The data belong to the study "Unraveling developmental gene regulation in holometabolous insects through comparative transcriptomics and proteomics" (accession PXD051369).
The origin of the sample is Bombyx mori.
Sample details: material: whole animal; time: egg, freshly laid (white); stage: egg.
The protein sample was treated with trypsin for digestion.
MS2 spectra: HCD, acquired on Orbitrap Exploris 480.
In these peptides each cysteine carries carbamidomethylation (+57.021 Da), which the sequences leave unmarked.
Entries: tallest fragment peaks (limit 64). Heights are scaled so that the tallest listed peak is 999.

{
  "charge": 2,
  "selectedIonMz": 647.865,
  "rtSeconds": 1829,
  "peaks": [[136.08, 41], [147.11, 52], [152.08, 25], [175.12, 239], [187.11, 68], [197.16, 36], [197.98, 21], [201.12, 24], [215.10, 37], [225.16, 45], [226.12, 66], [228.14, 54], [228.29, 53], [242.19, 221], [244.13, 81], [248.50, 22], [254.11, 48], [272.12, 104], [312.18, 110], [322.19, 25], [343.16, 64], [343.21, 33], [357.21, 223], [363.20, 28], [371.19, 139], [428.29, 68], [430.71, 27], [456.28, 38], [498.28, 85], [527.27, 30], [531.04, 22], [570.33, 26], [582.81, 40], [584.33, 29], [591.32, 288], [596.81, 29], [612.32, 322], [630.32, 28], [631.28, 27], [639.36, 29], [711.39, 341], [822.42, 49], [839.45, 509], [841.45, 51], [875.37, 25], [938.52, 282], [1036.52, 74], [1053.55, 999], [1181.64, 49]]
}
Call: IKDVQVNSVHR
Posterior probability: 99%
Also possible: none
Monoisotopic mass: 1293.7153 Da | Intensity explained: 81% | Backbone bonds with an ion: 9 of 10 | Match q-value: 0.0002 | Protein's organism: Bombyx mori | Observed mass: 1293.715 Da
Matched peaks:
| m/z | ion |
|---|---|
| 1053.55 | y9 |
| 839.45 | y7 |
| 711.39 | y6 |
| 612.32 | y5 |
| 591.32 | y10++ |
| 938.52 | y8 |
| 175.12 | y1 |
| 357.21 | b3 |
| 242.19 | b2 |
| 312.18 | y2 |
| 498.28 | y4 |
| 244.13 | int. KD |
| 1036.52 | y9-NH3 |
| 187.11 | int. SV |
| 428.29 | a4 |
| 343.16 | int. DVQ |
| 228.14 | int. VQ |
| 1181.64 | y10 |
| 822.42 | y7-NH3 |
| 225.16 | b2-NH3 |
| 582.81 | y10-NH3++ |
| 456.28 | b4 |
| 215.10 | int. DV |
| 527.27 | y9++ |